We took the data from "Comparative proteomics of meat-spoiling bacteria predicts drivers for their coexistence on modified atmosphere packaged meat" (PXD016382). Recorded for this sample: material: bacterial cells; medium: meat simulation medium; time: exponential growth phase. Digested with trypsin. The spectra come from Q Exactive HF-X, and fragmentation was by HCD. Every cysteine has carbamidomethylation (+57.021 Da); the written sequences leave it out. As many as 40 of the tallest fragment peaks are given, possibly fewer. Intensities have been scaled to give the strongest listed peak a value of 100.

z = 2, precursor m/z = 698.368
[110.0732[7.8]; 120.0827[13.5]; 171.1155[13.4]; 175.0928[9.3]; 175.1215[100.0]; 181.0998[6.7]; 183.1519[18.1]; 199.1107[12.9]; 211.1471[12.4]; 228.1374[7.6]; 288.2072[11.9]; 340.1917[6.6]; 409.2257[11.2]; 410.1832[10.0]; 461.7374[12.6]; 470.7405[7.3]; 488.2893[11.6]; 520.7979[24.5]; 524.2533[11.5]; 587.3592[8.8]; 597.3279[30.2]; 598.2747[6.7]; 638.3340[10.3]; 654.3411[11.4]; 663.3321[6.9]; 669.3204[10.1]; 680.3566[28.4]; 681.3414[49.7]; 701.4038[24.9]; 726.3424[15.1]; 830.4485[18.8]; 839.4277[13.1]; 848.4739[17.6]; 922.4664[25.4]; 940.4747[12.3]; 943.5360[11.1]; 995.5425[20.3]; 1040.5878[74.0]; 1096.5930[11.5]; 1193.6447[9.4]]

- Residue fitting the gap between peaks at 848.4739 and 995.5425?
  The observed gap, 147.0686, agrees with the residue mass of phenylalanine (F), 147.0684.

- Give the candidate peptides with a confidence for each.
  MAPTFFNEIAVR
Confidence: 99%

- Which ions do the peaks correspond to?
  - imm F, 120.0827
- a2, 175.0928
- y1, 175.1215
- y5, 587.3592
- y10++, 597.3279
- y6, 701.4038
- y7, 848.4739
- y8, 995.5425
- y9, 1096.5930
- y10, 1193.6447

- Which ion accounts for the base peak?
  m/z 175.1215 is due to y1, that is, the last residue (R), charge 1+.